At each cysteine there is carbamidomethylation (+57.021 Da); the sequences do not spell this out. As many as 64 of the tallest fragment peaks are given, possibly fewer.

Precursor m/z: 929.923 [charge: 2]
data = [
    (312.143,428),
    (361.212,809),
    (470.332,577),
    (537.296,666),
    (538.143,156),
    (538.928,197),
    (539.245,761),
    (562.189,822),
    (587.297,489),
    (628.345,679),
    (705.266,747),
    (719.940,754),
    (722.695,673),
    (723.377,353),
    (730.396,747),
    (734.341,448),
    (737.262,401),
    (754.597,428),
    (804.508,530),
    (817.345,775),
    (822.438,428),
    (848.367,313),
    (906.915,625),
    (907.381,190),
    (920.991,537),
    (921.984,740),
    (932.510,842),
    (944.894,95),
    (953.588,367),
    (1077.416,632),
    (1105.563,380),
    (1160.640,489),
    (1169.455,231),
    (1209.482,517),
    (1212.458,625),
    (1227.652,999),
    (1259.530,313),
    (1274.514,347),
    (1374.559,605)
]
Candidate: LIYFIDDMNM[+15.9949]PEVDK (0.45) / LIYFIDDM[+15.9949]NMPEVDK (0.40)
Same sequence; the site is what is uncertain.
Neutral mass: 1857.831 Da
Fragment annotation (first sequence): 361.212 is y3+ | 1077.416 is y9-NH3+ | 1209.482 is y10+ | 587.297 is y5+ | 734.341 is y6+ | 848.367 is y7+

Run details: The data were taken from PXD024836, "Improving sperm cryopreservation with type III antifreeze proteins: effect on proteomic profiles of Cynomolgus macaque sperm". Sample details: organism: Macaca fascicularis; material: sperm. Enzyme: trypsin. Data were collected on timsTOF Pro.